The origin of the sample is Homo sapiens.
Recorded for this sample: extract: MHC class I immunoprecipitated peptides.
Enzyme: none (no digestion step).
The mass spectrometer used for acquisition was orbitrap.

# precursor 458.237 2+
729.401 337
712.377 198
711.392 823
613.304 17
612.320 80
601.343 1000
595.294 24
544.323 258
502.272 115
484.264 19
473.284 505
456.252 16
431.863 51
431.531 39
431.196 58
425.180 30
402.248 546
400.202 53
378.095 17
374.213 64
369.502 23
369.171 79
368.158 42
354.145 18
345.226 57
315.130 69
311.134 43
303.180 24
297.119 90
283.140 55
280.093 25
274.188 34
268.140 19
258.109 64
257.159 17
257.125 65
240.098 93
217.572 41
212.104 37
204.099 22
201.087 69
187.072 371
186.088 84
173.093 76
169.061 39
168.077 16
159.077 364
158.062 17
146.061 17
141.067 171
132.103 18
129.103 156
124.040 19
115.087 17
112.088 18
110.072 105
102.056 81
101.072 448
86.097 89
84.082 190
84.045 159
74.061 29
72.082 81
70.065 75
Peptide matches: {"GEQGAAGARV": "confident"}
Matched intensity: 64%
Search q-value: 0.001
Protein match: N-acetylglucosamine-6-phosphate deacetylase (AMDHD2, Q9Y303)
Position in protein: 3-12
Organism: Homo sapiens
Order not fixed by the main ion series: G1-E2, R9-V10
Fragment matches: 72.082: immonium V, 84.045: immonium E-H2O, 101.072: immonium Q, 102.056: immonium E, 112.088: immonium R-NH3, 159.077: a2, 169.061: b2-H2O, 186.088: QG internal, 187.072: b2, 240.098: EQ-H2O internal, 257.125: QGA internal, 257.159: y2-NH3, 258.109: EQ internal, 274.188: y2, 297.119: b3-H2O, 315.130: b3, 345.226: y3, 354.145: b4-H2O, 402.248: y4, 425.180: b5-H2O, 473.284: y5, 544.323: y6, 601.343: y7, 712.377: y8-NH3, 729.401: y8